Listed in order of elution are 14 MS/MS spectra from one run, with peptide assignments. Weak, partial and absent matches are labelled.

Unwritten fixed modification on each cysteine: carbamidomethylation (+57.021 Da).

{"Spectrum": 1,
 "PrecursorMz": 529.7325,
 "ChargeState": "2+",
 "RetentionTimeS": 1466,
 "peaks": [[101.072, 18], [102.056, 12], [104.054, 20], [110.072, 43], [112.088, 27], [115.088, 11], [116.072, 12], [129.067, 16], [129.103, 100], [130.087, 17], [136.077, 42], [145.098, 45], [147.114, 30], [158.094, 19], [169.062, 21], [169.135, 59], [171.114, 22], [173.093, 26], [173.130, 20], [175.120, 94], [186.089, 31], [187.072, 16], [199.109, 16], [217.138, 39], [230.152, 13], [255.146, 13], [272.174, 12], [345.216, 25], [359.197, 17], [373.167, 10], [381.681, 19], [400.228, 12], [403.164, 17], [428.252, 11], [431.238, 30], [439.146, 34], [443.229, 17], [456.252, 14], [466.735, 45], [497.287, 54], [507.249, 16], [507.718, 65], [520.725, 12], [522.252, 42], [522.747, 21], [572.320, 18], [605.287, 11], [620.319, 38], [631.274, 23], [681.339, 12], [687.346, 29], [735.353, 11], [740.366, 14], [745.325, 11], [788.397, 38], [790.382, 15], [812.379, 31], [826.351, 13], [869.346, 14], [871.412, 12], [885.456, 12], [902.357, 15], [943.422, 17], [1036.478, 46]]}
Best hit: TAEDYQGPR + a sodium ion in place of a proton (+21.982 Da) (site open) (strong)
Observed mass: 1057.450 Da
Identified fragments: y1+ 175.120; a2+ 145.098; imm. Y 136.077; y5+ 620.319; b4+ 439.146; imm. R-NH3 112.088; b2+ 173.093; y1-NH3+ 158.094; imm. Q 101.072; y7-NH3+ 869.346; y2-NH3+ 255.146; y2+ 272.174; precursor-H2O++ 520.725; y6+ 735.353

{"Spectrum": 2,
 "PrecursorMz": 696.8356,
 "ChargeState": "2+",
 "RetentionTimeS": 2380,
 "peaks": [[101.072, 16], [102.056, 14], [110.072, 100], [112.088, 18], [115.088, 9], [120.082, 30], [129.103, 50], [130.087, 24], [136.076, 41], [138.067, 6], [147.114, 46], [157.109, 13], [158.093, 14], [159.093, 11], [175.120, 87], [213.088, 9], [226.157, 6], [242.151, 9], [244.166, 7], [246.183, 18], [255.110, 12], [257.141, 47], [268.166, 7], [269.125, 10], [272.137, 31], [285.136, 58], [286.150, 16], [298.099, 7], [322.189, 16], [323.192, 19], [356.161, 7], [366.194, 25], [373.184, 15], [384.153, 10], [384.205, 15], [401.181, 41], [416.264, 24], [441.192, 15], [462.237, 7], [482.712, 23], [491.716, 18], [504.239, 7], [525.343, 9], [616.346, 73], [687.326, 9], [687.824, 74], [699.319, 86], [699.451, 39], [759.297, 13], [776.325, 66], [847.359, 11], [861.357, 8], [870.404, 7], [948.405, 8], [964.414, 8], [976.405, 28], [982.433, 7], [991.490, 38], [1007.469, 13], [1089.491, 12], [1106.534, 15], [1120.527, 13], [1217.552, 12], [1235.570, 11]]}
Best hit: RDEPYDAELQR selected as M+1 (very strong)
PTMs: none | Monoisotopic mass: 1390.6477 Da | Matched intensity: 49% | Observed mass: 1391.657 Da (M+1 peak) | Stretches of unproven order: P4-Y5
Identified fragments: y1+ 175.120; precursor-NH3++ 687.824; y5+ 616.346; b6+ 776.325; b3+ 401.181; imm. Y 136.076; y8+ 991.490; b2+ 272.137; b8+ 976.405; y6++ 366.194; y3+ 416.264; imm. R-NH3 112.088; imm. Q 101.072; y2-NH3+ 286.150; a3+ 373.184; y1-NH3+ 158.093; imm. E 102.056; b6-NH3+ 759.297; y9+ 1120.527; y1-H2O+ 157.109; b10+ 1217.552; b9+ 1089.491; b2-NH3+ 255.110; y10+ 1235.570; b7+ 847.359; b3-NH3+ 384.153; precursor-H2O++ 687.326; internal LQ 242.151

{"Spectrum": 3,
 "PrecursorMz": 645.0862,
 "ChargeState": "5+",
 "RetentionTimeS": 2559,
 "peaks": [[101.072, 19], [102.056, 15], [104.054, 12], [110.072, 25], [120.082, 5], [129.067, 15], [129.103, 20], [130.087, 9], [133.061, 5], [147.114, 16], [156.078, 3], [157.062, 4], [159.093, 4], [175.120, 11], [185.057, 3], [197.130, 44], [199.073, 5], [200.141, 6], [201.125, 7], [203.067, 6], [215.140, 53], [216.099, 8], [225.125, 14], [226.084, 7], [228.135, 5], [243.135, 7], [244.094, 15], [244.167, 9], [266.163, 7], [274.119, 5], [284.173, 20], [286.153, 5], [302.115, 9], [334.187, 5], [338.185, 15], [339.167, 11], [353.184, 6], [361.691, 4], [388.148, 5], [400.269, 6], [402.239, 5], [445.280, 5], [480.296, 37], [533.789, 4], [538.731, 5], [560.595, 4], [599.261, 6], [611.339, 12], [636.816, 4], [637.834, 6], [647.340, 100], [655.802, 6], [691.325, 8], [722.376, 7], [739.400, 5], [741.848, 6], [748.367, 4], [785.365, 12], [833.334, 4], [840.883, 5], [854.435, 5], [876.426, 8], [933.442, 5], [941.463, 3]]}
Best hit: EINEESSHFTEGNKDQSGSDSSDQMPVHK selected as M+2 (strong)
PTMs: none | Monoisotopic mass: 3218.3694 Da | Matched intensity: 44% | Observed mass: 3220.395 Da (M+2 peak) | Stretches of unproven order: E1-I2, N3-S21, P26-V27
Identified fragments: a2+ 215.140; y4+ 480.296; imm. H 110.072; y2+ 284.173; y1-H2O+ 129.103; imm. Q 101.072; y1+ 147.114; a1+ 102.056; b2-H2O+ 225.125; y5+ 611.339; imm. M 104.054; b3-H2O+ 339.167; y1-NH3+ 130.087; y6-NH3+ 722.376; b2+ 243.135; y2-H2O+ 266.163; y6+ 739.400; imm. F 120.082; internal DQSG 388.148; y7+ 854.435; internal PVH 334.187; y6-NH3++ 361.691; y8+ 941.463

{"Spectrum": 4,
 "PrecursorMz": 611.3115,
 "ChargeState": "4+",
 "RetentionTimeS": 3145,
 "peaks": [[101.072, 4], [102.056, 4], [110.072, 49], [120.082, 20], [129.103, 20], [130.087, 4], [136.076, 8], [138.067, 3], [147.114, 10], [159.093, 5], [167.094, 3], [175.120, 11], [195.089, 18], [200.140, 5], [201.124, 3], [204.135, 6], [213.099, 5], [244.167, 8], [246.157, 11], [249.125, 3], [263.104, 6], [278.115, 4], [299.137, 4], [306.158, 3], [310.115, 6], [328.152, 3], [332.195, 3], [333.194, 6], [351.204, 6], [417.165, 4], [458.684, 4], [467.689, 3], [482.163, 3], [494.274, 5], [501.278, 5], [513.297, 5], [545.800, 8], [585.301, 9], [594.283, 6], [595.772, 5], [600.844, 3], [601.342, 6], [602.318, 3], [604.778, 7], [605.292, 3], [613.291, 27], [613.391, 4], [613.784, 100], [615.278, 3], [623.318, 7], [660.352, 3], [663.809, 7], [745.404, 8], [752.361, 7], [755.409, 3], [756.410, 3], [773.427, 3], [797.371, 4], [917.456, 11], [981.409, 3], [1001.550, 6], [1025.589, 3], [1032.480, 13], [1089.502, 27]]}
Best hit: KYRPDIIDLPSTNGGHATGDGQK selected as M+2 (moderate); else KYRPDIIDLPSTN(deam)GGHATGDGQK selected as M+1 (very weak)
Either deamidation, or the instrument picked a heavier isotope.
Observed mass: 2441.217 Da (M+2 peak)
Identified fragments (best match): imm. H 110.072; y1-H2O+ 129.103; y1+ 147.114; imm. Y 136.076; y14++ 663.809; b8+ 1001.550; b8++ 501.278; y1-NH3+ 130.087; imm. Q 101.072; b6-NH3+ 756.410; b6+ 773.427; b5+ 660.352; y6+ 605.292; y3+ 332.195; y13++ 615.278

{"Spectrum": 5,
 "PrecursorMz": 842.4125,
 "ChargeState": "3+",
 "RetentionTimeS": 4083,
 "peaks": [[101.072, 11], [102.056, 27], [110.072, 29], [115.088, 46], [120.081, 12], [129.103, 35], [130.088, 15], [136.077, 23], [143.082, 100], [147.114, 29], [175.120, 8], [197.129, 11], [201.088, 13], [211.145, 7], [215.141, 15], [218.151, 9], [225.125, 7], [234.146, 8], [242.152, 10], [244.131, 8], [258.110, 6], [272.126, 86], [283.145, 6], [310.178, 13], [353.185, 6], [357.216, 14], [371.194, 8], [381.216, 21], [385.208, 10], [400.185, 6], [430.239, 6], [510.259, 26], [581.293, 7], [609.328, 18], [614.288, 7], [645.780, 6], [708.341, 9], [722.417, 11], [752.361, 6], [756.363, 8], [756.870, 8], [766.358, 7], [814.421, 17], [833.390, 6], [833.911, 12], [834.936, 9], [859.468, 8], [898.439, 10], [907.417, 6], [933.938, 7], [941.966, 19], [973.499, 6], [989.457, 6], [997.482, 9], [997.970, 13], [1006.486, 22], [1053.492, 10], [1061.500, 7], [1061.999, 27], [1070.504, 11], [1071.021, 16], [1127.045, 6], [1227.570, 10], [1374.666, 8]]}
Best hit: AAEIQESLGNHNDTANHLVEAYK selected as M+1 (very strong)
PTMs: none | Monoisotopic mass: 2523.1990 Da | Matched intensity: 77% | Observed mass: 2524.216 Da (M+1 peak) | Stretches of unproven order: L8-N10, N12-A15
Identified fragments: b2+ 143.082; b3+ 272.126; a2+ 115.088; y1-H2O+ 129.103; imm. H 110.072; y1+ 147.114; y19-NH3++ 1061.999; imm. E 102.056; y4+ 510.259; imm. Y 136.077; y18++ 1006.486; y3+ 381.216; y17++ 941.966; y5+ 609.328; y1-NH3+ 130.088; a4+ 357.216; y18-NH3++ 997.970; y2+ 310.178; internal AE 201.088; y19++ 1070.504; y6+ 722.417; imm. Q 101.072; internal IQ 242.152; y16++ 898.439; b4+ 385.208; y18-H2O++ 997.482; y12+ 1374.666; y7+ 859.468; a3+ 244.131; y13++ isotope 756.870; y13++ 756.363; internal EIQ 371.194; y19-H2O++ 1061.500; b16++ 833.390; y7++ 430.239; internal EIQ-H2O 353.185; y20++ 1127.045; y8+ 973.499; internal QE 258.110

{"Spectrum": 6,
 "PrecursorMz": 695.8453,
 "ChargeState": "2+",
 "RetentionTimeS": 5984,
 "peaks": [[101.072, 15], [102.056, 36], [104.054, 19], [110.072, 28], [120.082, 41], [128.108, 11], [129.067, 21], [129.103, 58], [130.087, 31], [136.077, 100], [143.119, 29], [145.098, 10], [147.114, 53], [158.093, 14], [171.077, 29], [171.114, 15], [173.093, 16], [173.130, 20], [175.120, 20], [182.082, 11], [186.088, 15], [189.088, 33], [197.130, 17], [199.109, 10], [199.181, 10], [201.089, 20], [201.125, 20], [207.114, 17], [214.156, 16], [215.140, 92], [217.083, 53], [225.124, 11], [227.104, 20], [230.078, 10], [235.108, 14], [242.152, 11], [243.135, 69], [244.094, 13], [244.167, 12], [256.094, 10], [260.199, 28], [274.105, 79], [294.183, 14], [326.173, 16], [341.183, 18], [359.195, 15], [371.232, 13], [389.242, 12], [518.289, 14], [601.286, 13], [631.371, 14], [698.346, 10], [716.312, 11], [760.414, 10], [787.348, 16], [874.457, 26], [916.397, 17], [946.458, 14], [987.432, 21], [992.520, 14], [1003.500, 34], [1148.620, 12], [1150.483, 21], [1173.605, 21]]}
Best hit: TDGLENELEELK selected as M+1 (very strong)
PTMs: none | Monoisotopic mass: 1388.6671 Da | Matched intensity: 35% | Observed mass: 1389.676 Da (M+1 peak) | Stretches of unproven order: T1-D2
Identified fragments: b3+ 274.105; y1-H2O+ 129.103; y1+ 147.114; b2+ 217.083; imm. E 102.056; y8+ 1003.500; a2+ 189.088; y1-NH3+ 130.087; y2+ 260.199; y7+ 874.457; y10+ 1173.605; y5+ 631.371; y4+ 518.289; y3-H2O+ 371.232; y3+ 389.242; b3-H2O+ 256.094; y6+ 760.414

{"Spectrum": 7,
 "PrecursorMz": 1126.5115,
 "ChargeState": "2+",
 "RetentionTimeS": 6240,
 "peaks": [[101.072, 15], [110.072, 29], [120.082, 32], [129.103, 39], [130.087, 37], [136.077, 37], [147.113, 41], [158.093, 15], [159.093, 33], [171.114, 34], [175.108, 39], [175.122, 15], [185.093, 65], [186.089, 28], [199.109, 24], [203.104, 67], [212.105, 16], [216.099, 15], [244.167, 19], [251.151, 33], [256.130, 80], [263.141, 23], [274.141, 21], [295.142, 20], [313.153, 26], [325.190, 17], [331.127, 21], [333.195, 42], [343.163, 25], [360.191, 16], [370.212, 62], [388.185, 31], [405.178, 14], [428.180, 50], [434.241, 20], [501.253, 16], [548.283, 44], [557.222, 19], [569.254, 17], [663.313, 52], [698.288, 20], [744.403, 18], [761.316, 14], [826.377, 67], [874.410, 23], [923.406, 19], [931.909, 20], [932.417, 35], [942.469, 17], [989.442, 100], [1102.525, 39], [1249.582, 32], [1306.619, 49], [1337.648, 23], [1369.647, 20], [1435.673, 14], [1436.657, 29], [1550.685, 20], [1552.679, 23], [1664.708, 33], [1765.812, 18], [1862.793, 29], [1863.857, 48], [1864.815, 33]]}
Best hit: TTANPTNDEGFIYYDNTWK selected as M+2 (very strong)
PTMs: none | Monoisotopic mass: 2248.9913 Da | Matched intensity: 71% | Observed mass: 2251.008 Da (M+2 peak) | Stretches of unproven order: P5-T6
Identified fragments: y7+ 989.442; b3-H2O+ 256.130; b2+ 203.104; y6+ 826.377; b2-H2O+ 185.093; y5+ 663.313; internal PTND 428.180; y10+ 1306.619; y4+ 548.283; y2+ 333.195; y1+ 147.113; a2+ 175.108; y8+ 1102.525; y1-H2O+ 129.103; y1-NH3+ 130.087; imm. Y 136.077; y15++ isotope 932.417; internal PT-CO 171.114; imm. W 159.093; y13+ 1664.708; imm. F 120.082; y9+ 1249.582; b4+ 388.185; internal AN 186.089; internal NPT 313.153; internal PT 199.109; internal TND 331.127; b3+ 274.141; y12+ 1550.685; y15++ 931.909; y3+ 434.241; internal NPT-H2O 295.142; y15-NH3++ 923.406; internal PTNDE 557.222; b6-NH3+ 569.254; internal NP 212.105; a4+ 360.191; internal TN 216.099; internal AN-CO 158.093; y11+ 1435.673

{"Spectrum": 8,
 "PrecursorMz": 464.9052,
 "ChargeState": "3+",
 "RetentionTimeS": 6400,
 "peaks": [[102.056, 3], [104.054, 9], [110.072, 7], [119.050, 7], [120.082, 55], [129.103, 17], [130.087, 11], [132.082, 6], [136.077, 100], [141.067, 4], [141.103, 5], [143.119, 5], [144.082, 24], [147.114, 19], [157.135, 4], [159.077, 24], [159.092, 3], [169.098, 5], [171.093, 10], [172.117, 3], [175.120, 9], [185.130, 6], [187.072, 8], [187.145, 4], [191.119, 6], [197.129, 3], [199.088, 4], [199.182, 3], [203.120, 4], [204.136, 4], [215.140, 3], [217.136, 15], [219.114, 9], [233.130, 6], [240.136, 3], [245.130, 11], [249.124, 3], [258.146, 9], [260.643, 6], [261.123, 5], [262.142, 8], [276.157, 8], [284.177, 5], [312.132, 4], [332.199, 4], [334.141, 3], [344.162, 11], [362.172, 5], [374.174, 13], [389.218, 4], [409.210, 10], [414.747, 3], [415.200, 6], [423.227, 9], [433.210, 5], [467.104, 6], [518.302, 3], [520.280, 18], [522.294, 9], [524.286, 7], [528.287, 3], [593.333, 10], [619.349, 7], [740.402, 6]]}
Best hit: APYTIYYPFEK selected as M+1 (very strong)
PTMs: none | Monoisotopic mass: 1390.6809 Da | Matched intensity: 58% | Observed mass: 1391.694 Da (M+1 peak) | Stretches of unproven order: A1-P2, Y3-T4, I5-Y7
Identified fragments: imm. Y 136.077; imm. F 120.082; y1+ 147.114; y4+ 520.280; y1-H2O+ 129.103; internal PF-CO 217.136; internal PFE 374.174; internal PF 245.130; y1-NH3+ 130.087; internal PYT-H2O 344.162; y2-H2O+ 258.146; y3+ 423.227; y2+ 276.157; internal PY-CO 233.130; b4-H2O+ 415.200; y4++ 260.643; a2+ 141.103; internal PYT 362.172; b2+ 169.098; internal PY 261.123; b4+ 433.210; internal TI-CO 187.145; imm. E 102.056; b5-H2O+ 528.287; internal TI-H2O 197.129; internal TI 215.140

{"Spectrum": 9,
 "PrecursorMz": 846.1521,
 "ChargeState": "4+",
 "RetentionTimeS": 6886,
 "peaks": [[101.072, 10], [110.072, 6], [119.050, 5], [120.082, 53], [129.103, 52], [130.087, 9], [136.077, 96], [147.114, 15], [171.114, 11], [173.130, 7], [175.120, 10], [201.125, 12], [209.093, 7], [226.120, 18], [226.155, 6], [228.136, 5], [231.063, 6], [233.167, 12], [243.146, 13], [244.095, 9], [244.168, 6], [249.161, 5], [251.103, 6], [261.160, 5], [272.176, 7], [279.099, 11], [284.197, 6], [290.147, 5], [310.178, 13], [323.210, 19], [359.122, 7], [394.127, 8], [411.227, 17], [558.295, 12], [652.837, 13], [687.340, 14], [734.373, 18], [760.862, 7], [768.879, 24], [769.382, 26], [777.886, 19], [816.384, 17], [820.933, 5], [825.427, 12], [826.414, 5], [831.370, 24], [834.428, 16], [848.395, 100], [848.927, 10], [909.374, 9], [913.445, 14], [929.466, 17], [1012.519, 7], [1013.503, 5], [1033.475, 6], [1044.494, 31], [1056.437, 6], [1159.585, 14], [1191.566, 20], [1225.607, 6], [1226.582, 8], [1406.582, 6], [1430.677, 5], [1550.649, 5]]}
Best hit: KNPPKPQVDENGYSIYDDQFDLEEFTYK selected as M+2 (strong)
PTMs: none | Monoisotopic mass: 3378.5568 Da | Matched intensity: 66% | Observed mass: 3380.579 Da (M+2 peak) | Stretches of unproven order: K1-N2, P3-G12, Y16-Q19
Identified fragments: imm. Y 136.077; imm. F 120.082; y1-H2O+ 129.103; y8+ 1044.494; b14-H2O++ isotope 769.382; b14-H2O++ 768.879; y9+ 1191.566; b14++ 777.886; internal PPK 323.210; b13++ 734.373; b2-NH3+ 226.120; y6+ 816.384; y3+ 411.227; y7+ 929.466; b15++ 834.428; y1+ 147.114; y5+ 687.340; b2+ 243.146; b12++ 652.837; y2+ 310.178; internal SI 201.125; y4+ 558.295; b15-H2O++ 825.427; internal YD 279.099; imm. Q 101.072; y1-NH3+ 130.087; internal EN 244.095; internal YDD 394.127; internal SI-CO 173.130; internal DEN 359.122; internal DD 231.063; internal YS 251.103; internal PK 226.155; internal QV 228.136

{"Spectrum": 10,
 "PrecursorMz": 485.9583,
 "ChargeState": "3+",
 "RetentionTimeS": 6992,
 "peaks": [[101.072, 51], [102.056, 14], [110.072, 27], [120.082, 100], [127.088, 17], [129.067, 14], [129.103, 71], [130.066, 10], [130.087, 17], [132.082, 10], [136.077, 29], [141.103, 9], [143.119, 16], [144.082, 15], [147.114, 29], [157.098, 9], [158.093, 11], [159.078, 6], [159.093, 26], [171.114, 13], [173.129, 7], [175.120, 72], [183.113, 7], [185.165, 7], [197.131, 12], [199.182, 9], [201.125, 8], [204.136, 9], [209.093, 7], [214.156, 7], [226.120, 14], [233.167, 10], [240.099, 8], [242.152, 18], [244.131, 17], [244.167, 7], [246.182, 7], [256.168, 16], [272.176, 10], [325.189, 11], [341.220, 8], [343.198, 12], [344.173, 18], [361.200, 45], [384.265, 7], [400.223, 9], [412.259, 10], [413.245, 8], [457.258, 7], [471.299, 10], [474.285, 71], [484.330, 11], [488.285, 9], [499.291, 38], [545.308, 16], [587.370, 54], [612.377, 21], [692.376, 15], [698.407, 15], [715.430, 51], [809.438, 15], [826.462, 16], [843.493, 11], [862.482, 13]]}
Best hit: DKVGVLQQILWR selected as M+1 (very strong)
PTMs: none | Monoisotopic mass: 1453.8405 Da | Matched intensity: 57% | Observed mass: 1454.853 Da (M+1 peak) | Stretches of unproven order: D1-K2
Identified fragments: y1+ 175.120; y3+ 474.285; internal VG-CO 129.103; y4+ 587.370; imm. Q 101.072; y5+ 715.430; y2+ 361.200; b5+ 499.291; imm. W 159.093; b6+ 612.377; internal LQ 242.152; y2-NH3+ 344.173; b2+ 244.131; internal VGV 256.168; y6-NH3+ 826.462; y5-NH3+ 698.407; b2-H2O+ 226.120; b3+ 343.198; b3-H2O+ 325.189; y1-NH3+ 158.093; y6+ 843.493; a5+ 471.299; b4+ 400.223; internal VG 157.098; internal VLQ 341.220; internal KVGV 384.265; internal LQ-CO 214.156; y3-NH3+ 457.258

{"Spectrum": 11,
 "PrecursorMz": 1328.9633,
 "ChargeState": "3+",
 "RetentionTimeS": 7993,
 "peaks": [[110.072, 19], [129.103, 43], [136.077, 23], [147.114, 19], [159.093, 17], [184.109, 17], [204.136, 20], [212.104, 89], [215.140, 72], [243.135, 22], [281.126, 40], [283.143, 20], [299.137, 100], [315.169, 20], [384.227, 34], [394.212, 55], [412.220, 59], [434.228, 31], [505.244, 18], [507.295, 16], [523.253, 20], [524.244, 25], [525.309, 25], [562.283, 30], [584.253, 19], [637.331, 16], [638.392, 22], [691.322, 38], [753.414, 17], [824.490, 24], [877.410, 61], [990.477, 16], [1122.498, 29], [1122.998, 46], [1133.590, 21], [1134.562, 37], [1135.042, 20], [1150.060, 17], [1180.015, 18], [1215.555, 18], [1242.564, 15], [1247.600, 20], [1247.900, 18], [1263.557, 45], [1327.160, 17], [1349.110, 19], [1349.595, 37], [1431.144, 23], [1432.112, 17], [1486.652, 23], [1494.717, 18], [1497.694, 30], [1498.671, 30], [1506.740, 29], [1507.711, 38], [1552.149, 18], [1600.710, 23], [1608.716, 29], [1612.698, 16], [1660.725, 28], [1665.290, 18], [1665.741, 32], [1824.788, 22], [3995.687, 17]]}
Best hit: EIPNSIILDQYGNPANPDAHYYGTGYEIWEQTEGK selected as M+2 (strong)
PTMs: none | Monoisotopic mass: 3981.8333 Da | Matched intensity: 53% | Observed mass: 3983.868 Da (M+2 peak) | Stretches of unproven order: E1-I2, P3-I7, D9-Y11, G12-N13, P14-N16, P17-Y21, G23-E27, T32-E33
Identified fragments: internal PNS 299.137; a2+ 215.140; y7+ 877.410; internal IPNS 412.220; y19++ isotope 1122.998; y22++ 1263.557; y1-H2O+ 129.103; internal PNS-H2O 281.126; y6+ 691.322; y4+ 434.228; y5+ 562.283; y13+ 1497.694; y28++ 1608.716; y19++ 1122.498; y14+ 1660.725; b5-NH3+ 524.244; imm. Y 136.077; b2+ 243.135; internal PNSIIL 638.392; internal NPA 283.143; b5-H2O+ 523.253; y3-H2O+ 315.169; y2+ 204.136; imm. H 110.072; y24++ 1349.110; y1+ 147.114; y27++ 1552.149; imm. W 159.093; y8+ 990.477; b6-NH3+ 637.331

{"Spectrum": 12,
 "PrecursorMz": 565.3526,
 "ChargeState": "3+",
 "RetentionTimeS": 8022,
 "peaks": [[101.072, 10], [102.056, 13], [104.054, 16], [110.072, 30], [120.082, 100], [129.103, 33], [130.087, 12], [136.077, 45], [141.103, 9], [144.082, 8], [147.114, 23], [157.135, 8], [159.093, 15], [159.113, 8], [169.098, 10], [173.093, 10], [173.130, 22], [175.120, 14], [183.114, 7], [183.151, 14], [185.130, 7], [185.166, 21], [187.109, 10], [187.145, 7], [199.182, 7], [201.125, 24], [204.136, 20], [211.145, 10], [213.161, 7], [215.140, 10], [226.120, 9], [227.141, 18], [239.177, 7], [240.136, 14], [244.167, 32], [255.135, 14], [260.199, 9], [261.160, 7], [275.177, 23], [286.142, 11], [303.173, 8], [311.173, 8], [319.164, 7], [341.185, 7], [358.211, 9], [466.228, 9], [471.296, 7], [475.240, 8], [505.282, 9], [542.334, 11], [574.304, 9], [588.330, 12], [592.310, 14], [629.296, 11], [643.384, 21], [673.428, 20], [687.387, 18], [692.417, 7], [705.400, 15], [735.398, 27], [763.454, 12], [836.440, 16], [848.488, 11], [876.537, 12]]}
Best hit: LSVSPIPAAALGGSLVLK selected as M+1 (weak)
Observed mass: 1693.036 Da (M+1 peak)
Identified fragments: y1-H2O+ 129.103; b2+ 201.125; y1+ 147.114; a2+ 173.130; y7+ 673.428; y1-NH3+ 130.087; y2+ 260.199; b2-H2O+ 183.114

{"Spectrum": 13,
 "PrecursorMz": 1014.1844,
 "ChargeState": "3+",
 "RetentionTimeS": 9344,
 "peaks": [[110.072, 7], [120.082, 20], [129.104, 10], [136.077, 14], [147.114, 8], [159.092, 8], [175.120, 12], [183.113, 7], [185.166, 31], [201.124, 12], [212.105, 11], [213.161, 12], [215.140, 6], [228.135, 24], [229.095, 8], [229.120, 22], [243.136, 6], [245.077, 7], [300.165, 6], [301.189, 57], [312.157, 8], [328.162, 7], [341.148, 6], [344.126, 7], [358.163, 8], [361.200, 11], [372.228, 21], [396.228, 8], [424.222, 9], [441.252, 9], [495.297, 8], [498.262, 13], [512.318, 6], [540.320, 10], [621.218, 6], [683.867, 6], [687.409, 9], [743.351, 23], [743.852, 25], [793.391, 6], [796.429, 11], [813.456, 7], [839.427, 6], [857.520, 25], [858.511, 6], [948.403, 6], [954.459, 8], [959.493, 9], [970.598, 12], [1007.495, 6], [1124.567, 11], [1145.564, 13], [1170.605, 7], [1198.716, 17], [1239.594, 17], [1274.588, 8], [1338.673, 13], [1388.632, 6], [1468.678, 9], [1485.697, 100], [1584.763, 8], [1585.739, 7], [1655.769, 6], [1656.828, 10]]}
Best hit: VLGGNVSSVIEDLTAVPNEGEYANLHWR selected as M+1 (very strong)
PTMs: none | Monoisotopic mass: 3038.5098 Da | Matched intensity: 58% | Observed mass: 3039.531 Da (M+1 peak) | Stretches of unproven order: V1-L2, G3-N5, S7-V9, I10-D12, L13-A15, G20-E21, A23-L25
Identified fragments: y12+ 1485.697; a2+ 185.166; y12++ isotope 743.852; internal NL 228.135; y12++ 743.351; internal DL 229.120; imm. Y 136.077; y9+ 1145.564; y3+ 498.262; y1+ 175.120; b2+ 213.161; internal DL-CO 201.124; y2+ 361.200; y6+ 796.429; internal PN 212.105; b6+ 540.320; y12-NH3+ 1468.678; y7+ 959.493; b5-NH3+ 424.222; b5+ 441.252; internal IED 358.163; y10+ 1274.588; y13+ 1584.763; internal GGN 229.095; imm. W 159.092; imm. H 110.072; b12+ 1170.605; internal ED 245.077; internal GGNV 328.162; b9+ 813.456; y11+ 1388.632; internal LT 215.140; internal PNE 341.148; internal IE 243.136

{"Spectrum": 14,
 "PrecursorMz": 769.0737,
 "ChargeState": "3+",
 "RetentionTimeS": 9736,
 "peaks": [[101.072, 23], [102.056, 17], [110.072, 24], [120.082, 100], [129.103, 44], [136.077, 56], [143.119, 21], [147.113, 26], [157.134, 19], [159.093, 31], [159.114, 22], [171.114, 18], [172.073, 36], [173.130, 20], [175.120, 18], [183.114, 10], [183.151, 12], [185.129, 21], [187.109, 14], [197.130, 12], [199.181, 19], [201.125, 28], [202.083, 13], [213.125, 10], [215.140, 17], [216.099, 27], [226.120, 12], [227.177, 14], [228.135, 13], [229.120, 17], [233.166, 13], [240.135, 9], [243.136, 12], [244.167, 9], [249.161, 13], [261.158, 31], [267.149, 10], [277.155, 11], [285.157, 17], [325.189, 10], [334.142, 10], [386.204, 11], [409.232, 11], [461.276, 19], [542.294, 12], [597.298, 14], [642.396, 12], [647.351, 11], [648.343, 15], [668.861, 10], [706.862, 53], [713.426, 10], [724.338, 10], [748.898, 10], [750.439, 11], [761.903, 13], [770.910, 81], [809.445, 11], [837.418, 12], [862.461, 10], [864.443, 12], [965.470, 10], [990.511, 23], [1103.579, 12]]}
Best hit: GNLTGVFEGLNVLGNTAWTVNK selected as M+1 (moderate); else GNLTGVFEGLN(deam)VLGNTAWTVNK (very weak)
Either deamidation, or the instrument picked a heavier isotope.
Observed mass: 2304.199 Da (M+1 peak)
Identified fragments (best match): imm. F 120.082; y1-H2O+ 129.103; b2+ 172.073; imm. W 159.093; y2+ 261.158; y1+ 147.113; y9+ 990.511; y4+ 461.276; imm. E 102.056; b3+ 285.157; b6+ 542.294; y10+ 1103.579; y5+ 647.351; b4+ 386.204; b3-H2O+ 267.149; internal FEG 334.142

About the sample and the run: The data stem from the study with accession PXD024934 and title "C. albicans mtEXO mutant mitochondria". Sample: Candida albicans. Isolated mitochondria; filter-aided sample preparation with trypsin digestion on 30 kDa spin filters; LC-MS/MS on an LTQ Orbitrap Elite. Sample conditions: material: isolated mitochondria; extract: FASP trypsin digest. Proteins were cut into peptides with trypsin. Acquisition: HCD on LTQ Orbitrap Elite.